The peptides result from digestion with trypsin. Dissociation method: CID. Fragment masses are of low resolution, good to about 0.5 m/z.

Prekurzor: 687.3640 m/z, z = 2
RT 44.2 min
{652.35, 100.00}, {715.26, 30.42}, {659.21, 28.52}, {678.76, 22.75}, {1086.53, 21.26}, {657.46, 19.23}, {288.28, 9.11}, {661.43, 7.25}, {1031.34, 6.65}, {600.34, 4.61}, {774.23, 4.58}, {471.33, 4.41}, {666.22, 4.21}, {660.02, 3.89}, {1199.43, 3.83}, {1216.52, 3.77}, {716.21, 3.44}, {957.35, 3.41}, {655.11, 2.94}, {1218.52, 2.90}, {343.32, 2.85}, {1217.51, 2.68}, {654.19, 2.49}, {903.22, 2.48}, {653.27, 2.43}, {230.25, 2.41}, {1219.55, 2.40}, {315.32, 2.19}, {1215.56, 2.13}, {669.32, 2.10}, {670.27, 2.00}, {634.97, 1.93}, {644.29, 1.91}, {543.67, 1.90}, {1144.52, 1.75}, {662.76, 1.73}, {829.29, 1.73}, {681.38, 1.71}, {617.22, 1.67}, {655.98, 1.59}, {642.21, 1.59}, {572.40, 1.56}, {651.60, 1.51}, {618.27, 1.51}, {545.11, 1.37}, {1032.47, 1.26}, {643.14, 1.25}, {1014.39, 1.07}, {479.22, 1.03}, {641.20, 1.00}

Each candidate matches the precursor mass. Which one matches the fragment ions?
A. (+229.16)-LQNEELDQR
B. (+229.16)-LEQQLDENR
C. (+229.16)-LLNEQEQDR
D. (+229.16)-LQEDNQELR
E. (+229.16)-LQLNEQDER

Answer: D
b and y ions matched in the spectrum: 6 for A, 5 for B, 3 for C, 14 for D and 5 for E.

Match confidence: 0.99
What each peak is: 288.28 is y2 | 659.21 is y5 | 774.23 is y6 | 903.22 is y7 | 1031.34 is y8 | 343.32 is b1 | 471.33 is b2 | 600.34 is b3 | 715.26 is b4 | 829.29 is b5 | 957.35 is b6 | 1086.53 is b7 | 1199.43 is b8 | 315.32 is a1 | 660.02 is y5 13C | 716.21 is b4 13C | 1032.47 is y8 13C